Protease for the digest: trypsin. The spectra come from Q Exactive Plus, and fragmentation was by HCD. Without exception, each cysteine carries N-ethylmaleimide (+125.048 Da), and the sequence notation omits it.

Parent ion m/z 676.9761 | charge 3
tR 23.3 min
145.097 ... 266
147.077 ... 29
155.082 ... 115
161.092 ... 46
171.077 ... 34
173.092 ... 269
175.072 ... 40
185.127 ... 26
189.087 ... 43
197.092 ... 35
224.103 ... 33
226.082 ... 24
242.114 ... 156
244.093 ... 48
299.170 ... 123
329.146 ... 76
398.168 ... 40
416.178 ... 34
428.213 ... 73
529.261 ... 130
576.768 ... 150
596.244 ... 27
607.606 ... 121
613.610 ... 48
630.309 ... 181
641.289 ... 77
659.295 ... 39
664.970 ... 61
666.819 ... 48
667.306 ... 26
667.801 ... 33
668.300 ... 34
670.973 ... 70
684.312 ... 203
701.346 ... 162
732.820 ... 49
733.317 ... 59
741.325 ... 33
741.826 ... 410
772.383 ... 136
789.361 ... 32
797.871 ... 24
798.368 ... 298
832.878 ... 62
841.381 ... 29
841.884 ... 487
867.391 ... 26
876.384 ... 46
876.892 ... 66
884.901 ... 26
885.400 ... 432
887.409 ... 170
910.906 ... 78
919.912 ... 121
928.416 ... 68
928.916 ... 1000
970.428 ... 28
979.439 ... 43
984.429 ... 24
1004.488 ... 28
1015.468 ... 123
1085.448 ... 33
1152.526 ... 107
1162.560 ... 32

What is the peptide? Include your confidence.
1) ATSSSLDSQHQDAATTEGGR[+10.0083] (confident, 99%)

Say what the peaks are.
145.097 a2, 147.077 int. SS-CO, 155.082 b2-H2O, 161.092 int. TS-CO, 171.077 int. TS-H2O, 173.092 b2, 175.072 int. SS, 185.127 y1, 189.087 int. TS, 242.114 b3-H2O, 244.093 int. QD, 299.170 y3, 329.146 b4-H2O, 416.178 b5-H2O, 428.213 y4, 529.261 y5, 576.768 y11(2+), 630.309 y6, 670.973 parent-H2O(3+), 684.312 y13(2+), 701.346 y7, 732.820 y14-H2O(2+), 733.317 y14-NH3(2+), 741.826 y14(2+), 772.383 y8, 789.361 y15-H2O(2+), 798.368 y15(2+), 832.878 y16-H2O(2+), 841.884 y16(2+), 876.892 y17-NH3(2+), 885.400 y17(2+), 887.409 y9, 919.912 y18-H2O(2+), 928.916 y18(2+), 970.428 y19-H2O(2+), 979.439 y19(2+), 1015.468 y10, 1152.526 y11

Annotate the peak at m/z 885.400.
The ion at m/z 885.400 is y17(2+), corresponding to the last 17 residues (SSLDSQHQDAATTEGGR), charge 2+.

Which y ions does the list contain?
y1, y3, y4, y5, y6, y7, y8, y9, y10, y11, y13, y14, y15, y16, y17, y18 and y19.

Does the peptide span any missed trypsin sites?
Missed cleavages: none.